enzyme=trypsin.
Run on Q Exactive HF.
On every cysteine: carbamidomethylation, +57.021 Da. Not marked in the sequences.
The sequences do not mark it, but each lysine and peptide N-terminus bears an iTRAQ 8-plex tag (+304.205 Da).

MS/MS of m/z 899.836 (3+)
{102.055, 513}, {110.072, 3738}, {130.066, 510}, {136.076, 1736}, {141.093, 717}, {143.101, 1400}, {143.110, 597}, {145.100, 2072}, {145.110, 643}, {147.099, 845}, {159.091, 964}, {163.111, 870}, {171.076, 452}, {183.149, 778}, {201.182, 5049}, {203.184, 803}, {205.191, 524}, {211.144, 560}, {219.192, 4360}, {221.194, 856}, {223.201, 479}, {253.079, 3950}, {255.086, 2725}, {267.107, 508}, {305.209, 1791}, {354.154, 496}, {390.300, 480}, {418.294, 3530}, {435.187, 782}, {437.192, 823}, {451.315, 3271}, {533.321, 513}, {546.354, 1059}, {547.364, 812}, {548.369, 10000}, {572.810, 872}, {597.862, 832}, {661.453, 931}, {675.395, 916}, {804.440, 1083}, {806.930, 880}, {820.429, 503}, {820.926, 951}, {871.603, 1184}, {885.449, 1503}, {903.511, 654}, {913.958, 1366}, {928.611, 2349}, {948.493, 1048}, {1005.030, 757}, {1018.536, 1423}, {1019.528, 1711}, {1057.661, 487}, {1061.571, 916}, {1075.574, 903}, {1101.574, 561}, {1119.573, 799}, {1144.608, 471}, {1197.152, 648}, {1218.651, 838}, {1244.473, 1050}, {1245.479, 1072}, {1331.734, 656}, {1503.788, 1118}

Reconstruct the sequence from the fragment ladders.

The precursor's neutral mass is 2696.486 Da, given m/z 899.836 and charge 3+.

y series | from C-terminus | start H2O + H+ (19.018):
y1 451.315: +432.297 = K(+304.21)
y2 548.369: +97.054 = P
y3 661.453: +113.084 = L/I
y5 871.603: +210.150 = a gap that fits L/I + P (order open)
y6 928.611: +57.008 = G
y7 1057.661: +129.050 = E
MH+ exceeds the last y ion by 1639.83, corresponding to a gap, not read here

b ladder as read from the N-terminus, with a proton (1.007) as the base:
b1 418.294: +417.287 = L/I with the terminal +304.21
b2 546.354: +128.060 = Q
b3 675.395: +129.041 = E
b4 804.440: +129.045 = E
b5 903.511: +99.071 = V
b6 1018.536: +115.025 = D
b7 1119.573: +101.037 = T
b8 1218.651: +99.078 = V
b9 1331.734: +113.083 = L/I
b11 1503.788: +172.054 = a gap that fits D + G (order open)

Joining the ladders at b 1503.788 and y 1057.661: 137.05 = H

What the steps support is LQEEVDTVL[172.054]HEG[210.150]LPK; they leave the rest open. Read L as L or I.

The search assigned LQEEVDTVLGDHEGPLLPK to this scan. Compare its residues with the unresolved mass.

The gap of 172.054 is GD, calculated 172.048.
The gap of 210.150 is PL, calculated 210.137.
Total: 2696.485 Da calculated, 2696.486 Da from the precursor.

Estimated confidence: confident, 99%
Fragment assignments: y1 (451.315) | y2 (548.369) | y3 (661.453) | y5 (871.603) | y6 (928.611) | y7 (1057.661) | y8^2+ (597.862) | b1 (418.294) | b2 (546.354) | b3 (675.395) | b4 (804.440) | b5 (903.511) | b6 (1018.536) | b7 (1119.573) | b8 (1218.651) | b9 (1331.734) | b11 (1503.788) | b12^2+ (820.926) | b13^2+ (885.449) | b14^2+ (913.958) | b17^2+ (1075.574) | b7-H2O (1101.574) | a1 (390.300) | PL-CO internal (183.149) | PL internal (211.144) | HE internal (267.107) | Imm-E (102.055) | Imm-H (110.072)